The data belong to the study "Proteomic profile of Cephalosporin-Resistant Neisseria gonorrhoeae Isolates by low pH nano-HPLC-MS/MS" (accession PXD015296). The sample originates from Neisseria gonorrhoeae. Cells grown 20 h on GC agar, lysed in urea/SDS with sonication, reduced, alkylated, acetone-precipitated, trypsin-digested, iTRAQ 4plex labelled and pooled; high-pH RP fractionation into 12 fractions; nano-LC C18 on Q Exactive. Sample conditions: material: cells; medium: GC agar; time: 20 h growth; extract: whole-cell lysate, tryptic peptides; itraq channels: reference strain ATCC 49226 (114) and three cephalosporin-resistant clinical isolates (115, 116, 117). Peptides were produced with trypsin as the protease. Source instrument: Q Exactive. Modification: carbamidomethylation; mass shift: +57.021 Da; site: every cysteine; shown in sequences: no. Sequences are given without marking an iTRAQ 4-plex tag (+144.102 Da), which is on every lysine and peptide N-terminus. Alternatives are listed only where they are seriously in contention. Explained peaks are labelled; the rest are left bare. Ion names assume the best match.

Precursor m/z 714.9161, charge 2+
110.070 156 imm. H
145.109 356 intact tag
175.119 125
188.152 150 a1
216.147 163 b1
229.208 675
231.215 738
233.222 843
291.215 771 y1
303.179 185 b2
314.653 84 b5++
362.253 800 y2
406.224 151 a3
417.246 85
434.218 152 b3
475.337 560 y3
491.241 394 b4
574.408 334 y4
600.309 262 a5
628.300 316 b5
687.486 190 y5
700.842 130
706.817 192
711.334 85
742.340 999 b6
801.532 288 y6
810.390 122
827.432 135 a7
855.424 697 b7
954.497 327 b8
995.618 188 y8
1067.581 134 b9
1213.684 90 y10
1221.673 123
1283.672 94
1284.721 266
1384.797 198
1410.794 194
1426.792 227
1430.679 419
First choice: ASMGHNLVIAK
Chance of being right: 99%
Close rivals: n/a
Mods: only the fixed ones
Molecular formula: C57[13C]6H109N17[15N]2O16S
Calculated mass: 1427.8162 Da
Mass error: +1.0 ppm
Explained intensity: 64%
Protein match: Outer membrane protein H.8 (P07211)
Location: 98-108
Species: Neisseria gonorrhoeae